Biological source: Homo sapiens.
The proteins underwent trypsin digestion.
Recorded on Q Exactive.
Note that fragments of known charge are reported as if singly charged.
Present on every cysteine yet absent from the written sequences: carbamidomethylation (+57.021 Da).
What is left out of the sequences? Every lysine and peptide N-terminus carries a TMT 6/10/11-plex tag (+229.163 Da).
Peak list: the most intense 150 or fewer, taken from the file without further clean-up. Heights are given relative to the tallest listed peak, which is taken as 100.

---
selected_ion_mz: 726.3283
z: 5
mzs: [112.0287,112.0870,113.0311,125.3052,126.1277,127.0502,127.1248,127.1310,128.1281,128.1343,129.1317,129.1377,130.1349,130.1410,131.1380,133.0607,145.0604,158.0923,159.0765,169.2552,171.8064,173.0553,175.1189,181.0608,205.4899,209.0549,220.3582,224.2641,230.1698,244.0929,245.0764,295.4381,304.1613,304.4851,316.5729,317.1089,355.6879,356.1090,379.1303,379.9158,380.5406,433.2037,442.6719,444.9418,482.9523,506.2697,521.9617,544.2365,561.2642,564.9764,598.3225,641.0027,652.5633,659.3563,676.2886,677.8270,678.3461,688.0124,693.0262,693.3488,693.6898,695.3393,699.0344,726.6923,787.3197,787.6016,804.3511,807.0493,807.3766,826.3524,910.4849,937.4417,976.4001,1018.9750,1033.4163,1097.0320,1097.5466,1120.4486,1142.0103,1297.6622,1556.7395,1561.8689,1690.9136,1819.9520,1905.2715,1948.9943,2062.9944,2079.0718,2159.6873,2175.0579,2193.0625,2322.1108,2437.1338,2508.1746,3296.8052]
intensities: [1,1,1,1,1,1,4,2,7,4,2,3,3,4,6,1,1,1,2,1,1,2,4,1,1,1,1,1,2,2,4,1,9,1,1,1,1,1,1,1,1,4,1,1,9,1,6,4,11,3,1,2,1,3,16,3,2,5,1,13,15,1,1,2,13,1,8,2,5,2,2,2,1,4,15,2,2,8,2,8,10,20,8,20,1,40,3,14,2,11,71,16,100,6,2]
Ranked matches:
#1 EKEKEDDEEEEDEDASGGDQDQEER - near certain, 99%
Chemical formula: C136[13C]12H230N35[15N]3O67
Theoretical neutral mass: 3626.6072 Da
Matched intensity: 79%
Protein match: Double-strand-break repair protein rad21 homolog (RAD21, O60216)
Protein positions: 530-554
Taxon: Homo sapiens
Residues the ladder does not order: E1-D6, G18-D19
Peak assignments: 175.1189 y1 | 304.1613 y2 | 433.2037 y3 | 561.2642 y4 | 676.2886 y5 | 804.3511 y6 | 976.4001 y8 | 1033.4163 y9 | 1120.4486 y10 | 482.9523 b6+++ | 1561.8689 b7 | 1690.9136 b8 | 1819.9520 b9 | 910.4849 b9++ | 1948.9943 b10 | 693.3488 b11+++ | 2193.0625 b12 | 1097.0320 b12++ | 2322.1108 b13 | 2437.1338 b14 | 2508.1746 b15 | 158.0923 y1-NH3 | 544.2365 y4-NH3 | 787.3197 y6-NH3 | 2175.0579 b12-H2O | 127.0502 internal SG-H2O | 145.0604 internal SG | 159.0765 internal AS | 173.0553 internal GD | 244.0929 internal DQ | 245.0764 internal ED | 317.1089 internal SGGD | 112.0870 R-NH3 immonium | 230.1698 cleaved tag | 126.1277 reporter | 127.1248 reporter | 127.1310 reporter | 128.1281 reporter | 128.1343 reporter | 129.1317 reporter | 129.1377 reporter | 130.1349 reporter | 130.1410 reporter | 131.1380 reporter